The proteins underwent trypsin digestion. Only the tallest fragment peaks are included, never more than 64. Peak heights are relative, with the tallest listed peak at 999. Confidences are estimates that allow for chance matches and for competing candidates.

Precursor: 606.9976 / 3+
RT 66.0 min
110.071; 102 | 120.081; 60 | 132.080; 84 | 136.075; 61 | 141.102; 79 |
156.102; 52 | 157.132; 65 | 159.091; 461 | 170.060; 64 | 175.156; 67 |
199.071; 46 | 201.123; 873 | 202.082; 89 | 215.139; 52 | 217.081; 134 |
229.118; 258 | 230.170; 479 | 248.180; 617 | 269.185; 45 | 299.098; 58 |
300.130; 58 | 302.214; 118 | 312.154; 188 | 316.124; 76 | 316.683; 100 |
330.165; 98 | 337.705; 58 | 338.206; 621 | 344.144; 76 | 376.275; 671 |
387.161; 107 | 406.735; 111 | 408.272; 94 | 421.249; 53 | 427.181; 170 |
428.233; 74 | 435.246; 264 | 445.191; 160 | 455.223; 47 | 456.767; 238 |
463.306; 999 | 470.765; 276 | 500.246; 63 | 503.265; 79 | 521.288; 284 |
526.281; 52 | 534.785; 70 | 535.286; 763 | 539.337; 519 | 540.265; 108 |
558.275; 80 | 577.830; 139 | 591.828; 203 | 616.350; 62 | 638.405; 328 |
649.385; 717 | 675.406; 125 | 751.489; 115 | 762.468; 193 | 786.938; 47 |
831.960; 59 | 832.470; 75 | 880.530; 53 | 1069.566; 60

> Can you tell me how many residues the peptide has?
Length: 14 residues.

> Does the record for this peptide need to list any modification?
Yes, namely a TMT 6/10/11-plex tag on K14.

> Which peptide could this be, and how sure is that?
DIDTLISNNALWSK(+229.16)
Reliability: 0.99

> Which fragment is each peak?
y2 = 463.306; a2 = 201.123; y3 = 649.385; y1 = 376.275; tag ion = 230.170; immonium W = 159.091; b2 = 229.118; y4 = 762.468; int(IDT-H2O) = 312.154; b4-H2O = 427.181; b4 = 445.191; b5-H2O = 540.265; int(SNNA) = 387.161; y3-NH3(2+) = 316.683; int(IDT) = 330.165; b5 = 558.275; int(SNN) = 316.124; b3 = 344.144; int(NNA) = 300.130; y12-H2O(2+) = 786.938

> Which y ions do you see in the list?
y1, y2, y3 and y4.